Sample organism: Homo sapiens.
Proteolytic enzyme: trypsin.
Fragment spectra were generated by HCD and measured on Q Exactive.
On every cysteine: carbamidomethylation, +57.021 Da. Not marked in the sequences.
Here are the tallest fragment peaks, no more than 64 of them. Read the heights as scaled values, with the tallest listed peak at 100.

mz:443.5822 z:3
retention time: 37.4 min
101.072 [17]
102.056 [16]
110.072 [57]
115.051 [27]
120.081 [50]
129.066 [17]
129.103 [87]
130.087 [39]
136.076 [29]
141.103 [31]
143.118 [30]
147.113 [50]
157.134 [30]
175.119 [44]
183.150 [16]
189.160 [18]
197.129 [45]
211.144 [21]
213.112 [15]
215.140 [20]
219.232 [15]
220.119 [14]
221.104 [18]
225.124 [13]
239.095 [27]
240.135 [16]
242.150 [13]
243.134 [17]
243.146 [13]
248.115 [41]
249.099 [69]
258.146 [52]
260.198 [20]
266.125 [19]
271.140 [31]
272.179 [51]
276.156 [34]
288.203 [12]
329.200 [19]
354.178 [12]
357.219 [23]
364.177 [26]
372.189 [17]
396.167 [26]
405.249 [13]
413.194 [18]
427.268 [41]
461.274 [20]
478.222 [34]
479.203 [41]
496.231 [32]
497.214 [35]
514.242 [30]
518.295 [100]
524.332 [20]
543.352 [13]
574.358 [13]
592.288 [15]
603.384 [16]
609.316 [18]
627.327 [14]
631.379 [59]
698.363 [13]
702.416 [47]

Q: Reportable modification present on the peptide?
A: Yes, it carries a diglycine remnant of ubiquitin on K8.

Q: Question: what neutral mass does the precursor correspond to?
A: (m/z − 1.00728) × 3 = 1327.725 Da.

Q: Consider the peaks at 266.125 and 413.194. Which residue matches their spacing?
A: Taking the difference yields 147.069, in agreement with phenylalanine (F), residue mass 147.068.

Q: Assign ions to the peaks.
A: y1 at 147.113 | y2 at 276.156 | y3 at 518.295 | y4 at 631.379 | y5 at 702.416 | b2 at 266.125 | b3 at 413.194 | b4 at 514.242 | b5 at 627.327 | b6 at 698.363 | y1-H2O at 129.103 | y1-NH3 at 130.087 | y2-H2O at 258.146 | b2-H2O at 248.115 | b2-NH3 at 249.099 | b3-NH3 at 396.167 | b4-H2O at 496.231 | b4-NH3 at 497.214 | b5-H2O at 609.316 | a1 at 101.072 | internal TI-H2O at 197.129 | internal TI at 215.140 | internal K(+114.04)E-H2O at 354.178 | internal K(+114.04)E at 372.189 | internal ALK(+114.04) at 427.268 | imm. E at 102.056 | imm. H at 110.072 | imm. F at 120.081

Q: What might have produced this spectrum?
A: QHFTIALK(+114.04)EK (confident)

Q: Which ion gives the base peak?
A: The ion observed at m/z 518.295 is y3. It represents the last 3 residues (KEK), charge 1+.

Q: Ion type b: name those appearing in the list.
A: b2, b3, b4, b5 and b6.